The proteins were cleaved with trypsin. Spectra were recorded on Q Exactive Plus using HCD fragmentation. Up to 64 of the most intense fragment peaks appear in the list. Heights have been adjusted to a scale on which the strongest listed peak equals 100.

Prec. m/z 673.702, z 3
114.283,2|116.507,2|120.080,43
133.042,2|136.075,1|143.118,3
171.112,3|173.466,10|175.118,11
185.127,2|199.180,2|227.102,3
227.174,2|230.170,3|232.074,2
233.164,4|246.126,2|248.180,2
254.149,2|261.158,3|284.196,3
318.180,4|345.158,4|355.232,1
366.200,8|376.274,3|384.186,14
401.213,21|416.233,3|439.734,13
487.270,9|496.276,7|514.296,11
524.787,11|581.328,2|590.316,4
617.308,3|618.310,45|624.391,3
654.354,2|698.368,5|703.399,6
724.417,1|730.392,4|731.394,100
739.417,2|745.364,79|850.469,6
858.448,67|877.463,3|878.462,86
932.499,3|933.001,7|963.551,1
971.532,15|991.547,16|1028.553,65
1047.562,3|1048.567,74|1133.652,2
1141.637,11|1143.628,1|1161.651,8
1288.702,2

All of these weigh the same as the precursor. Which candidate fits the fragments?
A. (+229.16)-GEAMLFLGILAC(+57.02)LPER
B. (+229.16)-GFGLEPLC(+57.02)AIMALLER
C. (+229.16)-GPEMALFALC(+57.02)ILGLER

(+229.16)-GEAMLFLGILAC(+57.02)LPER, listed as A.

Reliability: very high, 99%
Labelled peaks: Imm-F = 120.080, Imm-C(cam) = 133.042, internal-LG-CO = 143.118, internal-LG = 171.112, y1 = 175.118, internal-LA = 185.127, internal-IL-CO = 199.180, internal-PE = 227.102, internal-IL = 227.174, intact tag = 230.170, internal-AC(+57.02) = 232.074, internal-LF-CO = 233.164, internal-LF = 261.158, internal-LGI = 284.196, internal-FLG = 318.180, internal-LAC(+57.02) = 345.158, internal-GILA = 355.232, y3-NH3 = 384.186, y3 = 401.213, b2 = 416.233, b3 = 487.270, y4 = 514.296, a4 = 590.316, b4 = 618.310, a5 = 703.399, b5 = 731.394, y6 = 745.364, a6 = 850.469, y7 = 858.448, b6 = 878.462, a7 = 963.551, y8 = 971.532, b7 = 991.547, y9 = 1028.553, b8 = 1048.567, a9 = 1133.652, y10 = 1141.637, b9 = 1161.651, y11 = 1288.702